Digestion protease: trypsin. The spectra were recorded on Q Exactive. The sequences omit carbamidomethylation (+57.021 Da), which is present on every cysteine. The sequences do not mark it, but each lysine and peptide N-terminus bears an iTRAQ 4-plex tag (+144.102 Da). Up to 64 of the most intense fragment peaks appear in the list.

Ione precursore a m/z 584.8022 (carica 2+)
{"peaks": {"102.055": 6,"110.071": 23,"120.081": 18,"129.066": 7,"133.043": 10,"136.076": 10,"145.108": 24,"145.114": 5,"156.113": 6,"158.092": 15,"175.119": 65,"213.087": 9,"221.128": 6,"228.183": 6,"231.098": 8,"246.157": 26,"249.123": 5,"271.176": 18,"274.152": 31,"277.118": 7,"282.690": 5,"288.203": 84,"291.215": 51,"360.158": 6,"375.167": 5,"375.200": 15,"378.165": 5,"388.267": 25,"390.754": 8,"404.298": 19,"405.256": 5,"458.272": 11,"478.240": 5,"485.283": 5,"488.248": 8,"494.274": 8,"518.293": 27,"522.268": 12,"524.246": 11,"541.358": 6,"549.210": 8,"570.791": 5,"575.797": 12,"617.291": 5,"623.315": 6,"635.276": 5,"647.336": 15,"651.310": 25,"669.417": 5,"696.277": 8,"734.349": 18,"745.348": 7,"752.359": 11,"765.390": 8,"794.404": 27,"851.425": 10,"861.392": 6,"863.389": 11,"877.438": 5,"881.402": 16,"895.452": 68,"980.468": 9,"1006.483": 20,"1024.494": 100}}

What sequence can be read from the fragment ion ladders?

The precursor at m/z 584.8022, charge 2+, has a neutral mass of 1167.590 Da.

y ladder from the C-terminus, baseline water + proton = 19.018:
y1 175.119: +156.101 = R
y2 288.203: +113.084 = L/I
y4 518.293: +230.090 = a gap, perhaps E + T, or M + V
y5 647.336: +129.043 = E
y6 794.404: +147.068 = F
y7 895.452: +101.048 = T
Difference between MH+ and the last y ion: 273.15 = E with the terminal +144.10

Stepping through the b ions from the N-terminus, beginning from a proton (1.007):
b1 274.152: +273.145 = E with the terminal +144.10
b2 375.200: +101.048 = T
b3 522.268: +147.068 = F
b4 651.310: +129.042 = E
b5 752.359: +101.049 = T
b6 881.402: +129.043 = E
Spacing between the final b ion and MH+ minus water: 269.18 = a gap, perhaps L/I + R

Peptide matched to the spectrum: ETFETELR, computed mass 1167.589 Da. The steps do not tell L from I, so the letters chosen there are not shown by the ladders.

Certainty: near certain
Assigned peaks: 102.055 [E immonium], 120.081 [F immonium], 145.108 [tag ion], 158.092 [y1-NH3], 175.119 [y1], 213.087 [int(ET-H2O)], 221.128 [int(TF-CO)], 231.098 [int(ET)], 246.157 [a1], 249.123 [int(TF)], 271.176 [y2-NH3], 274.152 [b1], 277.118 [int(FE)], 288.203 [y2], 360.158 [int(TFE-H2O)], 375.200 [b2], 378.165 [int(TFE)], 494.274 [a3], 518.293 [y4], 522.268 [b3], 575.797 [precursor-H2O++], 623.315 [a4], 647.336 [y5], 651.310 [b4], 734.349 [b5-H2O], 752.359 [b5], 794.404 [y6], 863.389 [b6-H2O], 877.438 [y7-H2O], 881.402 [b6], 895.452 [y7]